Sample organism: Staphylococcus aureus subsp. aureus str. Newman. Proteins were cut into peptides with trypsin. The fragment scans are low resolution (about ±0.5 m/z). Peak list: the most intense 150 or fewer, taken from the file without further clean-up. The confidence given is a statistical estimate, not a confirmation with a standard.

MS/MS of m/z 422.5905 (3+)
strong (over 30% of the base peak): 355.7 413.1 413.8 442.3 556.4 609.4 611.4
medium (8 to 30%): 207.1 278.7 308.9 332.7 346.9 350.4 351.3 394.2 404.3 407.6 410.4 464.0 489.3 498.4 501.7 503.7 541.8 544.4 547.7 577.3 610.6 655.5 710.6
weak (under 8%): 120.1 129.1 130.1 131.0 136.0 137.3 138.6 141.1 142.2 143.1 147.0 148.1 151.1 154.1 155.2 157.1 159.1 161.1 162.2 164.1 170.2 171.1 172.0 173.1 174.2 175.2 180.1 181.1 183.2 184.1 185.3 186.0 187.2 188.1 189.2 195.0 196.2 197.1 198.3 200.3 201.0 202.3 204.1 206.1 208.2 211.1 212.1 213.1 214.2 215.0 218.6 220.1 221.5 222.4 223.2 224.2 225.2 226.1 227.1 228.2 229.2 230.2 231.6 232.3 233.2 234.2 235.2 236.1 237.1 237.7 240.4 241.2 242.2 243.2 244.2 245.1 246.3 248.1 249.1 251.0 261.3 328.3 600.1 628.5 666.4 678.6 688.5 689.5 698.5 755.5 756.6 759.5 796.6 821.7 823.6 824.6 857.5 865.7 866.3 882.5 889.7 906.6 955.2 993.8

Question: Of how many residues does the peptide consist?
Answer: It contains 11 residues.

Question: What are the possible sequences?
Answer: RLIDIVNPTPK, probability 0.99

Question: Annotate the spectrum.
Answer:
m/z 242.2: a(2)
m/z 278.7: y(5)++
m/z 346.9: b(6)-H2O++
m/z 355.7: b(6)++
m/z 413.1: b(7)++
m/z 442.3: y(4)
m/z 498.4: b(4)
m/z 556.4: y(5)
m/z 611.4: b(5)
m/z 655.5: y(6)
m/z 710.6: b(6)
m/z 824.6: b(7)

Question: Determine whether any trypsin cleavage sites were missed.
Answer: 1 altogether: after R1.

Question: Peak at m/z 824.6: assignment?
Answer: Peak at m/z 824.6, assigned b(7): the first 7 residues (RLIDIVN), charge 1+.